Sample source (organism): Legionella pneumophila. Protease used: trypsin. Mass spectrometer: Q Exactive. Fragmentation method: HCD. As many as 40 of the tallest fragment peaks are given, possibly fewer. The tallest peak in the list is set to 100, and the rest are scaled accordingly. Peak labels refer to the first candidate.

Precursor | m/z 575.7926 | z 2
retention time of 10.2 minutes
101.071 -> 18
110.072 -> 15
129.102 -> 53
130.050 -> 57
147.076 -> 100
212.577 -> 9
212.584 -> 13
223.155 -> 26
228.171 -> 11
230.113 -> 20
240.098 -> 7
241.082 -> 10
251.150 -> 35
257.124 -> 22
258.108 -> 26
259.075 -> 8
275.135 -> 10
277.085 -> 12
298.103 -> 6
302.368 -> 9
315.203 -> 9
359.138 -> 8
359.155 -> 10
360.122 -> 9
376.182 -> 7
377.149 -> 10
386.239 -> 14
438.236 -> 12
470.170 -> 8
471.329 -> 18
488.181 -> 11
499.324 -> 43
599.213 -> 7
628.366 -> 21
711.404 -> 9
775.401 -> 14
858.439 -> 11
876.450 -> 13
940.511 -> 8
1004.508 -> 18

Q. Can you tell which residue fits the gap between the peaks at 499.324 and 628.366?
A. The gap is 129.042, which matches glutamate (E), residue mass 129.043.

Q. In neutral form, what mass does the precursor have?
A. Neutral mass = 2 × (m/z − 1.00728) = 1149.571 Da.

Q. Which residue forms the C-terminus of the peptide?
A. Glutamine [Q].

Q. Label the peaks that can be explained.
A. 101.071 = immonium Q | 130.050 = y1-17 | 147.076 = y1 | 228.171 = b2 | 230.113 = internal TQ | 257.124 = y2-18 | 258.108 = y2-17 | 259.075 = internal EM(+15.99)-18 | 275.135 = y2 | 277.085 = internal EM(+15.99) | 315.203 = b3 | 359.138 = internal M(+15.99)TQ-18 | 359.155 = y3-17 | 376.182 = y3 | 377.149 = internal M(+15.99)TQ | 386.239 = b4 | 471.329 = a5 | 499.324 = b5 | 628.366 = b6 | 711.404 = b7-64 | 775.401 = b7 | 858.439 = b8-18 | 876.450 = b8 | 940.511 = b9-64 | 1004.508 = b9

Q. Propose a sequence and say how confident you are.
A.
* KVSAIEM(+15.99)TQQ (prob. 0.99)

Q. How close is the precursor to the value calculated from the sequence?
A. The deviation from the calculated m/z of 575.7923 is +0.6 ppm.

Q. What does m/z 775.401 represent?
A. What appears at m/z 775.401 is b7, namely the first 7 residues (KVSAIEM), charge 1+.

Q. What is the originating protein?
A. DotF (dotF, O54615), residues 127 to 136 (not unique: other genes encoding it, 1).

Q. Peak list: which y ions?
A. y1, y2 and y3.